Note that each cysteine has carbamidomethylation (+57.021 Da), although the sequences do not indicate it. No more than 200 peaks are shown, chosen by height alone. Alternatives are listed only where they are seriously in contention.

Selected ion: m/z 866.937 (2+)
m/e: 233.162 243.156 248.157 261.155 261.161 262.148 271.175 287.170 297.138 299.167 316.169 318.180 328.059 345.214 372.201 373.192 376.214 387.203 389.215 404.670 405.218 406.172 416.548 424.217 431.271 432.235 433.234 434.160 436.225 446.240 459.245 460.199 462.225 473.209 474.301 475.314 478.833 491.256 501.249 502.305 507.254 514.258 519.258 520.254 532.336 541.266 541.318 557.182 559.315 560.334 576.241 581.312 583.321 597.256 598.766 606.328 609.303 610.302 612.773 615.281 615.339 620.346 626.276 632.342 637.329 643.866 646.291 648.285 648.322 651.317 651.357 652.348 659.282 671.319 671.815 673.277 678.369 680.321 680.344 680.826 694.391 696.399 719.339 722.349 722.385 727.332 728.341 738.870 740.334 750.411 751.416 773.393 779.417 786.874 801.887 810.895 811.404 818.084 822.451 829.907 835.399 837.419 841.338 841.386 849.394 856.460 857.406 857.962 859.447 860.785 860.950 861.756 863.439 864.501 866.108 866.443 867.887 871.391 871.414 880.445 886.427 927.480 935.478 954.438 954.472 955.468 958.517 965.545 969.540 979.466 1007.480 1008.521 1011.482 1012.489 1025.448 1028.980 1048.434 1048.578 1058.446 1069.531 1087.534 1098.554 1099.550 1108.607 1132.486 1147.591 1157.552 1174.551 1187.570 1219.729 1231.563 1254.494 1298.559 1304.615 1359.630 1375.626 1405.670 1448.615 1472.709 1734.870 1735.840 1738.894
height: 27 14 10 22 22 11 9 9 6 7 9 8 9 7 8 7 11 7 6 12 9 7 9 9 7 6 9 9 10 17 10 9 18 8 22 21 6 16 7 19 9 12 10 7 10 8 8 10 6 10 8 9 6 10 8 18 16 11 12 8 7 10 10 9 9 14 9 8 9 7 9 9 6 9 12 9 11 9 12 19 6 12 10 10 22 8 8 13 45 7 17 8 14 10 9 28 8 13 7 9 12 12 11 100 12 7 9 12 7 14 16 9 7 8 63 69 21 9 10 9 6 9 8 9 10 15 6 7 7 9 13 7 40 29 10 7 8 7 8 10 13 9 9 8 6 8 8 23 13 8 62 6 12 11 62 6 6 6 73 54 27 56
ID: IFLGAGYGITNSYNSR
Certainty: confident, 99%
Could also be: nothing close
Formula: C78H117N21O24 | Calculated mass: 1731.8580 Da | Cleavages seen: 10 of 15 | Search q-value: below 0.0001 | Protein match: Uncharacterized protein (SAMN05444388_101403, A0A1M5GGE4) | Taxon: Flavobacterium johnsoniae | Observed mass: 1731.859 Da
Interpreted peaks: 233.162 a2, 261.161 b2, 262.148 y2, 318.180 int(FLG), 431.271 b4, 502.305 b5, 541.318 b6-H2O, 559.315 b6, 671.319 y13-H2O^2+, 671.815 y13-NH3^2+, 680.321 y13^2+, 694.391 a7, 722.385 b7, 728.341 y14-NH3^2+, 740.334 y6, 751.416 a8, 779.417 b8, 801.887 y15-NH3^2+, 841.386 y7, 954.472 y8, 1011.482 y9, 1012.489 y9 iso1, 1174.551 y10, 1231.563 y11, 1359.630 y13, 1472.709 y14

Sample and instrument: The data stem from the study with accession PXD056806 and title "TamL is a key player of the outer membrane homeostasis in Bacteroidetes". Sample origin: Flavobacterium johnsoniae. Conditions of this sample: medium: CYE medium. Proteins were proteolysed with trypsin. Spectrometer: timsTOF Pro.